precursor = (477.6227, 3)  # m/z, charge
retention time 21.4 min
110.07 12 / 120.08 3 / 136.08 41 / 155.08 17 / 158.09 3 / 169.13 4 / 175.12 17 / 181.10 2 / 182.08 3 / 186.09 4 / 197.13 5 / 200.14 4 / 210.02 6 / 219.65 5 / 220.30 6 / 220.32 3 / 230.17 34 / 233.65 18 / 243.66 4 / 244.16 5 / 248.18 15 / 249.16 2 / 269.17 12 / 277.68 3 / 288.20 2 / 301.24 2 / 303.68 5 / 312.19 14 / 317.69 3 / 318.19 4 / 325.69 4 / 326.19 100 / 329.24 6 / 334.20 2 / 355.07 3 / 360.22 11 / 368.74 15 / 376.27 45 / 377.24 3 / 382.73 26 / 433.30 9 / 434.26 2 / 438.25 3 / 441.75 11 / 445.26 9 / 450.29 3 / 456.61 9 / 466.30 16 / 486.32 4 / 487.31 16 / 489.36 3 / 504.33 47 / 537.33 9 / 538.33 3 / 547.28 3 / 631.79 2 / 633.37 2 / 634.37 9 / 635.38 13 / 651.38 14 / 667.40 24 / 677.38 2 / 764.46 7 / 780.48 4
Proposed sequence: (tmt)-VHANLYQK(tmt)
Confidence in the match: very strong, 99%
Modifications: a TMT 6/10/11-plex tag on the N-terminus and a TMT 6/10/11-plex tag on K8 | Formula: C60[13C]8H109N15[15N]2O16 | Theoretical neutral mass: 1429.8447 Da | Precursor error: +1.1 ppm | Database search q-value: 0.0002 | Protein match: Rubrerythrin family protein (DQK91_17010, A0A6P1ZDZ5) | Position in protein: 112-119 | Taxon: Oceanidesulfovibrio marinus | Measured neutral mass: 1429.846 Da
Fragment assignments: H immonium = 110.07 | Y immonium = 136.08 | int(AN-CO) = 158.09 | int(AN) = 186.09 | whole tag = 230.17 | b2++ = 233.65 | y2-NH3++ = 244.16 | b3++ = 269.17 | a1 = 301.24 | y3-NH3++ = 325.69 | b4++ = 326.19 | b1 = 329.24 | y3++ = 334.20 | y1 = 376.27 | b5++ = 382.73 | b2 = 466.30 | y2-H2O = 486.32 | y2-NH3 = 487.31 | y2 = 504.33 | b3 = 537.33 | b4-H2O = 633.37 | b4 = 651.38 | y3 = 667.40 | b5 = 764.46 | y4 = 780.48

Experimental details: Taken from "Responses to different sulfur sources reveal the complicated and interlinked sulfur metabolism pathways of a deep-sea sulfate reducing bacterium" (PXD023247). The origin of the sample is Oceanidesulfovibrio marinus. The sample: run type: fraction series; strain: CS1; material: cells. The protease used was trypsin. The measurements used Q Exactive Plus as the mass spectrometer and HCD for fragmentation.